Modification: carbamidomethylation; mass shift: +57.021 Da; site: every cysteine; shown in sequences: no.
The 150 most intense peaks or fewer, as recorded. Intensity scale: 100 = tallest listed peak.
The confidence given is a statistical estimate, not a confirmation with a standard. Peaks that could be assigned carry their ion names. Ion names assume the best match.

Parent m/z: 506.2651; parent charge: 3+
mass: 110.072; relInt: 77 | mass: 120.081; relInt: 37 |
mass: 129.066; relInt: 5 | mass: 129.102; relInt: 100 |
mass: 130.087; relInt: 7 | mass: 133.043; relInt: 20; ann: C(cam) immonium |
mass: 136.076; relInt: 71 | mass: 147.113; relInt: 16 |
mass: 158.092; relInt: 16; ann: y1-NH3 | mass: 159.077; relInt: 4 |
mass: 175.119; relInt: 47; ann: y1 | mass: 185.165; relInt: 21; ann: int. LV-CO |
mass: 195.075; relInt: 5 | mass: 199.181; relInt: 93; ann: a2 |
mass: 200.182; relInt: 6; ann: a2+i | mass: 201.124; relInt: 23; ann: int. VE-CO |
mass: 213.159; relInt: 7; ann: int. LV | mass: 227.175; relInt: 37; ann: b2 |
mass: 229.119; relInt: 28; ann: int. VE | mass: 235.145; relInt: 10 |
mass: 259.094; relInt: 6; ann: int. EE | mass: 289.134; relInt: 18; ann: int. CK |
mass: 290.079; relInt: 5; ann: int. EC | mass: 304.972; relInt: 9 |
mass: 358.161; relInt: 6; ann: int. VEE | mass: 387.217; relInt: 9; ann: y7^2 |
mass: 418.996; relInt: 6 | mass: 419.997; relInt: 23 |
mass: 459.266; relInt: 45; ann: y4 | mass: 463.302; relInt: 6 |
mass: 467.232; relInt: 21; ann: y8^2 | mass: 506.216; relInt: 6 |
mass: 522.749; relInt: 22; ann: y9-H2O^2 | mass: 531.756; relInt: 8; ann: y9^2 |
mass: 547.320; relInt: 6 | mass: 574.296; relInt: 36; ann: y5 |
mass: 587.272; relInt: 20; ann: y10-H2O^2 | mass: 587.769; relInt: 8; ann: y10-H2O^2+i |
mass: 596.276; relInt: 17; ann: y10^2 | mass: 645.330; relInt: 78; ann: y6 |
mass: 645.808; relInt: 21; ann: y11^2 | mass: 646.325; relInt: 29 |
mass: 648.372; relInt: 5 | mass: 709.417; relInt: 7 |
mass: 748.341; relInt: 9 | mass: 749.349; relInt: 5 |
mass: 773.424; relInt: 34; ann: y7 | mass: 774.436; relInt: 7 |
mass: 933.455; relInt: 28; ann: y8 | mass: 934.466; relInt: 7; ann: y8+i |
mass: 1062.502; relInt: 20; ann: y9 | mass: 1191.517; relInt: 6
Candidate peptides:
1) LLVEECKADVNAR, probability 99%
PTMs: only the fixed ones | Formula: C63H109N19O22S | Share of listed intensity explained: 61% | Neutral mass: 1515.773 Da

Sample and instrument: Species sampled: Dreissena polymorpha. Proteins were subjected to digestion with trypsin. The data come from Q Exactive HF.